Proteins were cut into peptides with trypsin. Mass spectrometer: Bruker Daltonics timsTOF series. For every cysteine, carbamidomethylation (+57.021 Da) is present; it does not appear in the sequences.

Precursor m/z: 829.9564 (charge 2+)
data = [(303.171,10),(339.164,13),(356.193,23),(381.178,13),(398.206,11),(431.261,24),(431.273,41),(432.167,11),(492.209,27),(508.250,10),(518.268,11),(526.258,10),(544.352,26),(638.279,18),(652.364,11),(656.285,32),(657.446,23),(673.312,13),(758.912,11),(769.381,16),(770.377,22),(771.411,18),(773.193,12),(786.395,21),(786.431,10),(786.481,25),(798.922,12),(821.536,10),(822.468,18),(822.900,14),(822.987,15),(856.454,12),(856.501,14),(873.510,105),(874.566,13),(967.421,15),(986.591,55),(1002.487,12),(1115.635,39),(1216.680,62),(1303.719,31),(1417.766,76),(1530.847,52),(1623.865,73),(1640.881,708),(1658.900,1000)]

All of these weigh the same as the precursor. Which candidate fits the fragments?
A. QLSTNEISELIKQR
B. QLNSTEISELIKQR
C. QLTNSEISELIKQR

Best fit: B
Tally of matched b and y ions: 12 for A, 16 for B and 12 for C.

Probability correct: 99%
Assigned peaks: b(3)-NH3 (339.164) | b(3) (356.193) | y(3) (431.273) | b(5)-H2O (526.258) | y(4) (544.352) | y(11) 2+ (652.364) | b(6)-NH3 (656.285) | y(5) (657.446) | b(6) (673.312) | b(7)-NH3 (769.381) | b(7) (786.395) | y(6) (786.481) | y(7)-NH3 (856.501) | y(7) (873.510) | y(8) (986.591) | b(9) (1002.487) | y(9) (1115.635) | y(10) (1216.680) | y(11) (1303.719) | y(12) (1417.766) | y(13) (1530.847) | precursor (1658.900)